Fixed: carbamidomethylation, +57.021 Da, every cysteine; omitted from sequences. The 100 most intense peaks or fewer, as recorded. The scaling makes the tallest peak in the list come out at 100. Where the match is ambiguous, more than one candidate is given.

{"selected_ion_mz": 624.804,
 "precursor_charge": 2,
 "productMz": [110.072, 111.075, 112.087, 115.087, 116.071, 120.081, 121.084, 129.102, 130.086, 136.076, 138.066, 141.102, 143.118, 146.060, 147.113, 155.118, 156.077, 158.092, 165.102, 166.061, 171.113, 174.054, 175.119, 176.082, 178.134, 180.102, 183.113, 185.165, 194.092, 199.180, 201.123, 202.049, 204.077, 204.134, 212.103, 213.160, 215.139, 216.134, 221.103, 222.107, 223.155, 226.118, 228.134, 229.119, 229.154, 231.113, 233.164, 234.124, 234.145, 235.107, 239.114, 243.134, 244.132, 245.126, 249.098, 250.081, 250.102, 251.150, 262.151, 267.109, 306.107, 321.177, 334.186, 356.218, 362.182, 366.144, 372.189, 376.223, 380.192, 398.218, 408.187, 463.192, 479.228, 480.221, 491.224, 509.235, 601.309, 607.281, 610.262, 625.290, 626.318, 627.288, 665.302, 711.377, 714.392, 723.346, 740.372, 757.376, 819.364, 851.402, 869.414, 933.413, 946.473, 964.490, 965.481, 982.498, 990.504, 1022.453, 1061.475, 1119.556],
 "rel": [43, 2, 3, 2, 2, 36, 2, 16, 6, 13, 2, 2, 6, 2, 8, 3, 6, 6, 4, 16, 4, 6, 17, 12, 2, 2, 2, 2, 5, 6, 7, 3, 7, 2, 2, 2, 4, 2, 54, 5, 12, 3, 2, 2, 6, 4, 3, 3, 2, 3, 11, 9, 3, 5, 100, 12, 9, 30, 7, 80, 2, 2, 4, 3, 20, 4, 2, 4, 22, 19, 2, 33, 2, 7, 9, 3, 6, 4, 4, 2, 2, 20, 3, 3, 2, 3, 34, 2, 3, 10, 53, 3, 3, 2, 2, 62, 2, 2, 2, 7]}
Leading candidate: EHLELFW[Dioxidation]SR [good]
Calculated mass: 1247.5935 Da | Matched intensity: 68% | Backbone bonds with an ion: 8 of 8 | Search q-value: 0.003 | Precursor neutral mass: 1247.593 Da | Residues whose order the peaks leave open: none
What each peak is:
| m/z | ion |
|---|---|
| 175.119 | y1+ |
| 262.151 | y2+ |
| 480.221 | y3+ |
| 627.288 | y4+ |
| 740.372 | y5+ |
| 869.414 | y6+ |
| 982.498 | y7+ |
| 1119.556 | y8+ |
| 267.109 | b2+ |
| 380.192 | b3+ |
| 509.235 | b4+ |
| 158.092 | y1-NH3+ |
| 245.126 | y2-NH3+ |
| 463.192 | y3-NH3+ |
| 610.262 | y4-NH3+ |
| 723.346 | y5-NH3+ |
| 851.402 | y6-H2O+ |
| 964.490 | y7-H2O+ |
| 965.481 | y7-NH3+ |
| 249.098 | b2-H2O+ |
| 362.182 | b3-H2O+ |
| 491.224 | b4-H2O+ |
| 239.114 | a2+ |
| 215.139 | int LE-CO |
| 223.155 | int HL-CO |
| 243.134 | int LE |
| 251.150 | int HL |
| 306.107 | int W[Dioxidation]S |
| 356.218 | int LEL |
| 366.144 | int FW[Dioxidation] |
| 479.228 | int LFW[Dioxidation] |
| 110.072 | immonium H |
| 112.087 | immonium R-NH3 |
| 120.081 | immonium F |
| 111.075 | immonium H M+1 |
| 121.084 | immonium F M+1 |
| 250.102 | b2-H2O+ M+1 |

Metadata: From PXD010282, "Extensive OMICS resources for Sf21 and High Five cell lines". The study's record names Spodoptera frugiperda and Trichoplusia ni. Peptides were generated by digestion with trypsin. Peaks come from MaxQuant's processed lists, in which most multiply charged fragments are given as 1+.